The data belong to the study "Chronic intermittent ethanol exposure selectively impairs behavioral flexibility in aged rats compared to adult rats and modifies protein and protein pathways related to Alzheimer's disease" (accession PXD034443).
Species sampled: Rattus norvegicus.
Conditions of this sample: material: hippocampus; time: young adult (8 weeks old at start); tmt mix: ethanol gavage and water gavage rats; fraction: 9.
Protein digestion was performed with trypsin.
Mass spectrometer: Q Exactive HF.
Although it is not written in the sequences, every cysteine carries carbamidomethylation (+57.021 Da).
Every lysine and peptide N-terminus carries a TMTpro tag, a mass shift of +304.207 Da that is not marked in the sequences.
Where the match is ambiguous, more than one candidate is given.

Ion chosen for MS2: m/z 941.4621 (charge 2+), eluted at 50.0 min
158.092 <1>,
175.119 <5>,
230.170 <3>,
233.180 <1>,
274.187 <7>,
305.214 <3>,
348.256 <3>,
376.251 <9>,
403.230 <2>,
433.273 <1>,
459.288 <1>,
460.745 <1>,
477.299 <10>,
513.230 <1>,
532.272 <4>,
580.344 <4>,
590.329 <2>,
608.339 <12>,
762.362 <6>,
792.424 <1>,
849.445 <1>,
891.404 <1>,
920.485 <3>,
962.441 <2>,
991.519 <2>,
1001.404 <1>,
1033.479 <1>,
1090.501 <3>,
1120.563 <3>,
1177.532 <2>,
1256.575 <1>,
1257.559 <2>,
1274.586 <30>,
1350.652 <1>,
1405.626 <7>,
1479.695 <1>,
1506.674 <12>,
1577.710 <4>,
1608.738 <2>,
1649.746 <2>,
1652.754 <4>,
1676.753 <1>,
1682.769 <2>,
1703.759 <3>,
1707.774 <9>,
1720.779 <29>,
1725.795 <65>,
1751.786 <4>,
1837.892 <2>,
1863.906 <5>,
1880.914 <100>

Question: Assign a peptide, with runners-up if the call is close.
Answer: ATMPSGAAETEEEVR
Match confidence: high

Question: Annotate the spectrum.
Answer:
y1-NH3: 158.092
y1: 175.119
y2: 274.187
whole tag: 305.214
a1: 348.256
b1: 376.251
y3: 403.230
b2-H2O: 459.288
b2: 477.299
PSGAAE internal: 513.230
y4: 532.272
a3: 580.344
b3-H2O: 590.329
b3: 608.339
y6: 762.362
b5: 792.424
b6: 849.445
y7: 891.404
b7: 920.485
y8: 962.441
b8: 991.519
y9: 1033.479
y10: 1090.501
b9: 1120.563
y11: 1177.532
y12-H2O: 1256.575
y12-NH3: 1257.559
y12: 1274.586
b11: 1350.652
y13: 1405.626
b12: 1479.695
y14: 1506.674
b13: 1608.738

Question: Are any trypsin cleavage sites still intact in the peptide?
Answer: No missed sites.

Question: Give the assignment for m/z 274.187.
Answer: For m/z 274.187, the assignment is y2: the last 2 residues (VR), charge 1+.

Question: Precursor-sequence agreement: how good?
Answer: m/z (calc) = 941.4628; error = -0.7 ppm.